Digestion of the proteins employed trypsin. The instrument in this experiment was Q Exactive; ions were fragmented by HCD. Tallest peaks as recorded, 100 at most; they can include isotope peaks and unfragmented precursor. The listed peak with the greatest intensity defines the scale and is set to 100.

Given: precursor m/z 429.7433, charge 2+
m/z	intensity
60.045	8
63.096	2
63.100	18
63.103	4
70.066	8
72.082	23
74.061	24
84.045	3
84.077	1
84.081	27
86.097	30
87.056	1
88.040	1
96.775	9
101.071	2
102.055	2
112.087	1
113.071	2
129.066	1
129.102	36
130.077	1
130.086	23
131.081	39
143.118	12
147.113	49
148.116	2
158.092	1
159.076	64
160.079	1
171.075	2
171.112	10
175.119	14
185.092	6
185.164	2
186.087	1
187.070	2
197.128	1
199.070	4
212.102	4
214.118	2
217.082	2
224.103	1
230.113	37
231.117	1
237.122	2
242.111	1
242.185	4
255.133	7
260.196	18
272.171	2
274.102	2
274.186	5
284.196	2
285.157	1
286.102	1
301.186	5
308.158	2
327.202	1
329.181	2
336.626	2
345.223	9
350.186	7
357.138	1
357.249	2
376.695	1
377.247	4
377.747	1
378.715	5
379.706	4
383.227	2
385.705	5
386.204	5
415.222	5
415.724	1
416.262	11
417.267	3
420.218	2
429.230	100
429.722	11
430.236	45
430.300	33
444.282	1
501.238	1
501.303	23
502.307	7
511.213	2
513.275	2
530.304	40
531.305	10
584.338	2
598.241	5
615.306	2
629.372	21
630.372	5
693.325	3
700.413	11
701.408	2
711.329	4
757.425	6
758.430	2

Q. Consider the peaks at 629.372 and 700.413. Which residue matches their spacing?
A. Peak-to-peak difference 71.041; matches alanine (A), residue mass 71.037.

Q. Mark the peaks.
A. 175.119 y1 +R, 274.186 y2 +V, 345.223 y3 +A, 416.262 y4 +A, 530.304 y5 +N, 629.372 y6 +V, 700.413 y7 +A, 757.425 y8 +G, 159.076 b2 +TG, 230.113 b3 +A, 329.181 b4 +V, 158.092 y1-NH3, 513.275 y5-NH3, 212.102 b3-H2O, 74.061 a1, 131.081 a2, 301.186 a4, 101.071 int(GA-CO), 129.066 int(GA), 143.118 int(AV-CO), 171.112 int(AV), 186.087 int(NA), 214.118 int(VN), 285.157 int(AVN), 72.082 imm V, 87.056 imm N, 112.087 imm R-NH3, 160.079 b2 iso1, 231.117 b3 iso1, 417.267 y4 iso1, 531.305 y5 iso1, 630.372 y6 iso1, 701.408 y7 iso1, 758.430 y8 iso1

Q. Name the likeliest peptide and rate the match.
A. TGAVNAAVR
Reliability: very high
Next best: none in contention

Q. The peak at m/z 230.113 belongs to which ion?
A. m/z 230.113: b3, the first 3 residues (TGA), charge 1+.